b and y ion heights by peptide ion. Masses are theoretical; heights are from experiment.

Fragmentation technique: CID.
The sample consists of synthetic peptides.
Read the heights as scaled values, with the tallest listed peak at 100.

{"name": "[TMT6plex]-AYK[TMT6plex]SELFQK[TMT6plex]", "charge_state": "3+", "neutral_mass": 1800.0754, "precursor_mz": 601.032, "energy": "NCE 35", "peaks": [[301.21,9,"b1"],[376.28,30,"y1"],[411.27,12,"b3++"],[454.78,12,"b4++"],[464.27,9,"b2"],[504.33,37,"y2"],[519.31,100,"b5++"],[575.85,72,"b6++"],[649.38,49,"b7++"],[651.40,42,"y3"],[669.41,14,"y7++"],[713.41,42,"b8++"],[750.94,49,"y8++"],[764.49,44,"y4"],[893.53,7,"y5"],[980.56,9,"y6"],[1037.60,5,"b5"],[1150.69,5,"b6"],[1297.76,2,"b7"]]}

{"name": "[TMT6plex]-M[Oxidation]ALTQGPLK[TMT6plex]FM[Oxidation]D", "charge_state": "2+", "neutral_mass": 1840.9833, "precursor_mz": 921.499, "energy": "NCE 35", "peaks": [[707.93,100,"b9++"],[790.43,100,"b5"],[854.98,100,"b11++"],[1052.56,100,"y7"],[1281.67,100,"y9"]]}

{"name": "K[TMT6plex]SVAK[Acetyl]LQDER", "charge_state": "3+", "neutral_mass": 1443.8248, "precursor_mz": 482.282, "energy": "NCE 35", "peaks": [[175.12,3,"y1"],[274.13,2,"y4++"],[304.16,12,"y2"],[308.21,6,"b4++"],[330.67,16,"y5++"],[393.26,82,"b5++"],[415.72,10,"y6++"],[419.19,24,"y3"],[445.30,5,"b2"],[449.80,100,"b6++"],[451.24,30,"y7++"],[500.77,4,"y8++"],[513.83,19,"b7++"],[544.37,22,"b3"],[547.25,48,"y4"],[571.34,20,"b8++"],[615.40,9,"b4"],[635.86,12,"b9++"],[660.33,41,"y5"],[785.51,8,"b5"],[830.44,7,"y6"],[901.47,4,"y7"]]}

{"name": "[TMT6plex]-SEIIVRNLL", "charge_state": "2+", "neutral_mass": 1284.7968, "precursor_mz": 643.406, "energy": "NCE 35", "peaks": [[245.19,2,"y2"],[317.20,8,"b1"],[359.23,4,"y3"],[446.24,31,"b2"],[464.29,49,"b6++"],[485.31,14,"y8++"],[515.33,27,"y4"],[521.32,70,"b7++"],[559.33,29,"b3"],[577.86,100,"b8++"],[614.40,11,"y5"],[672.41,46,"b4"],[727.48,16,"y6"],[771.48,29,"b5"],[840.57,26,"y7"],[927.58,7,"b6"],[969.61,12,"y8"],[1041.63,1,"b7"]]}

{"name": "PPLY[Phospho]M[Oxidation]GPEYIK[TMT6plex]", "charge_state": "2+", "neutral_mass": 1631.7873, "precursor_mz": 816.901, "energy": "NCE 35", "peaks": [[308.20,3,"b3"],[376.28,44,"y1"],[439.76,1,"y5++"],[489.36,19,"y2"],[551.23,15,"b4"],[652.42,26,"y3"],[663.31,4,"y8++"],[698.26,5,"b5"],[719.85,7,"y9++"],[755.28,12,"b6"],[768.37,100,"y10++"],[781.47,5,"y4"],[878.52,21,"y5"],[935.54,28,"y6"],[981.38,14,"b8"],[1082.58,7,"y7"],[1144.44,5,"b9"],[1257.53,19,"b10"],[1325.60,3,"y8"],[1438.69,2,"y9"]]}

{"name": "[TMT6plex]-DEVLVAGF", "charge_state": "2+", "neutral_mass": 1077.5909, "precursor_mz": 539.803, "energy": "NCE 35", "peaks": [[166.09,25,"y1"],[223.11,30,"y2"],[294.14,43,"y3"],[345.20,5,"b1"],[393.21,55,"y4"],[474.24,9,"b2"],[506.30,9,"y5"],[573.31,5,"b3"],[686.39,27,"b4"],[734.41,20,"y7"],[785.46,100,"b5"],[856.50,73,"b6"],[913.52,39,"b7"]]}

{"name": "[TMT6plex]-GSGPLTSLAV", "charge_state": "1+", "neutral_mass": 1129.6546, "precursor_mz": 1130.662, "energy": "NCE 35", "peaks": [[374.22,3,"b2"],[431.25,5,"b3"],[528.30,2,"b4"],[641.38,19,"b5"],[700.42,1,"y7"],[742.43,26,"b6"],[757.45,5,"y8"],[829.46,36,"b7"],[942.55,65,"b8"],[1013.58,100,"b9"]]}

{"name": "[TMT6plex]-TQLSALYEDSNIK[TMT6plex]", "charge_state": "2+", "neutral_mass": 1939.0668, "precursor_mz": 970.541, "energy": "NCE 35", "peaks": [[331.22,9,"b1"],[376.28,28,"y1"],[459.28,24,"b2"],[489.36,12,"y2"],[572.36,25,"b3"],[603.40,7,"y3"],[641.35,7,"y9++"],[659.39,29,"b4"],[684.86,2,"y10++"],[690.43,100,"y4"],[730.43,41,"b5"],[805.46,27,"y5"],[843.51,55,"b6"],[934.50,27,"y6"],[1006.58,21,"b7"],[1097.57,52,"y7"],[1135.62,24,"b8"],[1210.65,28,"y8"],[1250.65,78,"b9"],[1281.69,20,"y9"],[1337.68,4,"b10"],[1368.72,34,"y10"],[1451.72,14,"b11"],[1481.80,13,"y11"],[1564.81,17,"b12"],[1609.86,6,"y12"]]}

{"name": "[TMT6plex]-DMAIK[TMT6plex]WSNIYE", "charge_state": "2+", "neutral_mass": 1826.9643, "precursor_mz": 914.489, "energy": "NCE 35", "peaks": [[345.20,58,"b1"],[476.24,7,"b2"],[509.31,12,"b5++"],[547.27,12,"b3"],[602.35,9,"b6++"],[645.87,14,"b7++"],[660.36,9,"b4"],[702.89,91,"b8++"],[759.43,100,"b9++"],[840.96,67,"b10++"],[1017.62,12,"b5"],[1168.62,12,"y7"],[1203.70,5,"b6"],[1281.70,5,"y8"],[1290.73,2,"b7"],[1352.74,5,"y9"],[1483.78,7,"y10"]]}